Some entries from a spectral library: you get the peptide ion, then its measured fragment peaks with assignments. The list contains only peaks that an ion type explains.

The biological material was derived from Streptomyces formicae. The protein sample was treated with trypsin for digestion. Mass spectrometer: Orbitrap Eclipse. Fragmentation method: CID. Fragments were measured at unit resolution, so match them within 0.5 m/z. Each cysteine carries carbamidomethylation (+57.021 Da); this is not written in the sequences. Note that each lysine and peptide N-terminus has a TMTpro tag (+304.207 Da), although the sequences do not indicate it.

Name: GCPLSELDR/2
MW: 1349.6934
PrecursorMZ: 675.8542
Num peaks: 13
362.2 6 b1
403.2 20 y3
522.3 26 b2
619.3 11 b3 or y5
666.8 35 parent-H2O 2+
732.3 29 y6 or b4
819.4 10 b5
829.4 23 y7
948.5 38 b6
949.5 4 b6 13C
989.5 11 y8
1061.5 9 b7
1176.5 100 b8
P(correct): 0.99

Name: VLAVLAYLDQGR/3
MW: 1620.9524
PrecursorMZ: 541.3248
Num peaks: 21
232.1 7 y2
360.1 10 y3
376.2 9 y6 2+ or a1
411.8 8 y7 2+
436.2 100 b6 2+
468.4 8 y8 2+
475.2 50 y4
476.2 10 y4 13C
517.7 78 y9 2+ or b7 2+
560.3 63 a3
574.4 43 b8 2+
588.3 47 y5
589.2 7 y5 13C
687.6 21 b4
734.4 8 y6-NH3
751.3 50 y6
752.3 17 y6 13C
800.5 10 b5
822.4 18 y7
871.7 18 b6
872.6 4 b6 13C
P(correct): 0.99

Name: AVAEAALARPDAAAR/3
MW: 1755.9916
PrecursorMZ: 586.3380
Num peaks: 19
376.2 7 b1
388.2 56 y4
389.2 7 y4 13C
475.4 9 b2
541.8 42 y11 2+
570.4 13 b9-H2O 2+
579.3 12 b9 2+
580.4 20 parent-H2O 3+
600.3 16 y6
675.4 23 b4
676.2 8 b4 13C
685.4 100 b11 2+
691.7 8 y14 2+
756.4 9 y7
791.9 34 b14 2+
799.4 42 b6-H2O
810.5 7 y8-NH3
817.5 10 b6
1011.5 10 y10
P(correct): 0.99

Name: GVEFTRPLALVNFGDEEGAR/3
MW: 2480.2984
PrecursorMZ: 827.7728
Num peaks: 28
303.2 13 y3
432.2 19 y4
497.8 26 b6 2+ or y9 2+
561.3 71 y5
590.4 27 b3
638.4 10 b9 2+
694.9 15 b10 2+
733.3 9 y7
737.4 10 b4
744.5 26 y14 2+ or b11 2+
792.5 13 b12-H2O 2+
801.5 26 b12 2+
813.4 10 y15-H2O 2+
875.0 11 b13 2+
880.4 9 y8
946.4 32 y17 2+
961.0 100 b15 2+
977.5 17 b6-NH3 or y9-NH3
994.5 21 y9
1011.5 11 y18 2+
1025.5 34 b16 2+
1090.0 36 b17 2+
1093.5 13 y10
1119.0 13 b18 2+
1154.1 30 b19 2+
1206.5 9 y11
1487.7 38 y14
1488.7 21 y14 13C
P(correct): 0.99